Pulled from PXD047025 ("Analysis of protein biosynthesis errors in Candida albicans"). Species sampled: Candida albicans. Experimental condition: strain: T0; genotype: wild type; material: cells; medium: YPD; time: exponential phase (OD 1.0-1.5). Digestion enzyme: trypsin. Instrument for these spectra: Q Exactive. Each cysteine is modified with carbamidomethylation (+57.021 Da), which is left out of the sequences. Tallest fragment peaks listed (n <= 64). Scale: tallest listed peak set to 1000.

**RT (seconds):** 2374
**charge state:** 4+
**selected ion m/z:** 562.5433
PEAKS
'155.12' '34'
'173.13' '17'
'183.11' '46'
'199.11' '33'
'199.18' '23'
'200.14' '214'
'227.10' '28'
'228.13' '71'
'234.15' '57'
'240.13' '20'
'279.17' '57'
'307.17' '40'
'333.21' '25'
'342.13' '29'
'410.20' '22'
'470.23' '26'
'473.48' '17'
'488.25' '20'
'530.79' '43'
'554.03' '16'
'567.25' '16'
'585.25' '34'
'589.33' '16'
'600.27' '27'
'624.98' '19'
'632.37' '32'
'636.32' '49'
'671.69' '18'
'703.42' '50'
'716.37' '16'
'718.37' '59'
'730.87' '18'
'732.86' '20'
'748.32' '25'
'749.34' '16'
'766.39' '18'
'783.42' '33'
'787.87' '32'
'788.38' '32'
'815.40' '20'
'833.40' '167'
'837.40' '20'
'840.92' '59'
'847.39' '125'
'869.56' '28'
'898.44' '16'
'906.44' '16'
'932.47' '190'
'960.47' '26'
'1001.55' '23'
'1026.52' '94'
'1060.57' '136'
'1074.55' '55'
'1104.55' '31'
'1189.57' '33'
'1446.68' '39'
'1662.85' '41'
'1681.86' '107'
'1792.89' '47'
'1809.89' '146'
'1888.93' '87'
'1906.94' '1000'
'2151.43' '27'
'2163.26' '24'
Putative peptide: NLIPEDKDYVKVDEQQVSK
Probability correct: 99%
Runners-up: n/a
Chemical formula: C98H159N25O35
Calculated monoisotopic mass: 2246.1430 Da
Error: +0.5 ppm
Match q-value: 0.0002
Protein: Proteasome subunit beta (PRE4, A0A1D8PNC8)
Species: Candida albicans
Observed mass: 2246.144 Da
Matched peaks:
mz,ion
1906.94,y16
200.14,a2
932.47,y8
833.40,y7
1809.89,y15
1060.57,y9
1888.93,y16-H2O
228.13,b2
840.92,y14++
718.37,y6
234.15,y2
636.32,y16+++
530.79,y9++
1662.85,y14-H2O
585.25,int(PEDKD)
783.42,y13++
199.11,int(PE-CO)
342.13,int(PED)
227.10,int(PE)
333.21,y3
748.32,int(PEDKDY)
815.40,y7-H2O
589.33,y5